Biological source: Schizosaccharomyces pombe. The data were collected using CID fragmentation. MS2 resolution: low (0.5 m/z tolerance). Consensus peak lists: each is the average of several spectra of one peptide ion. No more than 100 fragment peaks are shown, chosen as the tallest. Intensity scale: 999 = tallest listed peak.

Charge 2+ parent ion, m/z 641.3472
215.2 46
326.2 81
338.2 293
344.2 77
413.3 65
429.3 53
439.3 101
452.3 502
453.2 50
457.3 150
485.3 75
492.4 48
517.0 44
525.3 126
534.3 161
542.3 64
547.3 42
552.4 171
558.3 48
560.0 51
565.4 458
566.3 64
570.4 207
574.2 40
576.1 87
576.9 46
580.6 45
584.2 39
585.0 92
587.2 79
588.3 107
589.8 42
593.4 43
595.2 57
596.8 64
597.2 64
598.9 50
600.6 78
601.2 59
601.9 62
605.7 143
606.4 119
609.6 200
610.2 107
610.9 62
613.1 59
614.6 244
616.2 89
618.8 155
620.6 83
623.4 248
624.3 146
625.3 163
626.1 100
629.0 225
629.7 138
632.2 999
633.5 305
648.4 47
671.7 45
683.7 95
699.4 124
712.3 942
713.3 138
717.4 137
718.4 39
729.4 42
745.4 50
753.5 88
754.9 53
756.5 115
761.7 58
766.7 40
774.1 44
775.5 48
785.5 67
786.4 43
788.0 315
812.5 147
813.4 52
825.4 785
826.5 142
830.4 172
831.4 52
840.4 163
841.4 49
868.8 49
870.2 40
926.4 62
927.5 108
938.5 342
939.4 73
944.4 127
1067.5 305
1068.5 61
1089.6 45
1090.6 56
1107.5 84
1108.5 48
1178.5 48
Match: LTELLM[Oxidation]LNYR - 99%
Molecular formula: C57H96N14O17S
Protein: Probable importin c550.11 (SPCC550.11, O59809)
Assigned peaks: 215.2 (b2); 326.2 (b3-H2O); 338.2 (y2); 344.2 (b3); 429.3 (a4); 439.3 (b4-H2O); 452.3 (y3); 453.2 (y3+i); 457.3 (b4); 534.3 (y8²⁺); 547.3 (y4-H2O); 552.4 (b5-H2O); 565.4 (y4); 566.3 (y4+i); 570.4 (b5); 585.0 (y9²⁺); 632.2 (precursor-H2O²⁺); 699.4 (b6-H2O); 712.3 (y5); 713.3 (y5+i); 717.4 (b6); 718.4 (b6+i); 812.5 (b7-H2O); 813.4 (b7-H2O+i); 825.4 (y6); 826.5 (y6+i); 830.4 (b7); 831.4 (b7+i); 927.5 (b8-NH3); 938.5 (y7); 939.4 (y7+i); 944.4 (b8); 1067.5 (y8); 1068.5 (y8+i); 1089.6 (b9-H2O); 1090.6 (b9-NH3); 1107.5 (b9); 1108.5 (b9+i)